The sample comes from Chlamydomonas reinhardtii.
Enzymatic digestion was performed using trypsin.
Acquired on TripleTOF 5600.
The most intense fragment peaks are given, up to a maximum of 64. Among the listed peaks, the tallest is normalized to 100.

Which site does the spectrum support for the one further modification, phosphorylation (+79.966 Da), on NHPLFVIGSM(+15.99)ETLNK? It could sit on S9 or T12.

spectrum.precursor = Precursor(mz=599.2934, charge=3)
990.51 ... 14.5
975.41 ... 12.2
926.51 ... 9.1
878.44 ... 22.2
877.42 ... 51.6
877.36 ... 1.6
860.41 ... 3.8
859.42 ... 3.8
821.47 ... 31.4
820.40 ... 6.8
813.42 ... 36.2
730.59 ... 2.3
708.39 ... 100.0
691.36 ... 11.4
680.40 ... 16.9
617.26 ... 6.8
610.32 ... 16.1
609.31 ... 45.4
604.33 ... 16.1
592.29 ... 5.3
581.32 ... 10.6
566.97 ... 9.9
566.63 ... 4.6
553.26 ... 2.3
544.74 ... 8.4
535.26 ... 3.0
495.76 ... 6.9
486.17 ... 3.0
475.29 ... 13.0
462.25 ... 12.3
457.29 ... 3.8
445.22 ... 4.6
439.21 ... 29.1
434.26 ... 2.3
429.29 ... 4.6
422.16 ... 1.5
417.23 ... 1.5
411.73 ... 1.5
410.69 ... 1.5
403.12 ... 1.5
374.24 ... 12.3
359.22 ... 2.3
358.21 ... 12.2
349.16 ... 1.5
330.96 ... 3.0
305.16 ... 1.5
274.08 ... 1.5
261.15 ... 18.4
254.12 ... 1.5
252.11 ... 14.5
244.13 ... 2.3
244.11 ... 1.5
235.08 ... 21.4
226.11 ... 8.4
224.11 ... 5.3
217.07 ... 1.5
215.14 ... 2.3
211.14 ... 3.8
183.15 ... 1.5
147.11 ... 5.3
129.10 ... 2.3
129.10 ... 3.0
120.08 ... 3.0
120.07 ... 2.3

The modification lies on S9, hence NHPLFVIGS(+79.97)M(+15.99)ETLNK. Take y4 at 475.29 and y5 at 604.33: this evidence fits S9 and not T12.

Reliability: 99%
Assigned peaks:
120.08	imm F
129.10	y1-H2O
211.14	PL internal
235.08	b2-NH3
244.13	y2-NH3
252.11	b2
261.15	y2
305.16	b5²⁺
349.16	b3
358.21	PLF internal
374.24	y3
410.69	y7-H3PO4²⁺
434.26	a4
439.21	y8-H3PO4²⁺
445.22	b4-NH3
462.25	b4
475.29	y4
495.76	y9-H3PO4²⁺
544.74	y9²⁺
566.63	parent-H3PO4³⁺
581.32	a5
592.29	b5-NH3
604.33	y5
609.31	b5
691.36	b6-NH3
708.39	b6
820.40	y7-H3PO4
821.47	b7
877.42	y8-H3PO4
990.51	y9-H3PO4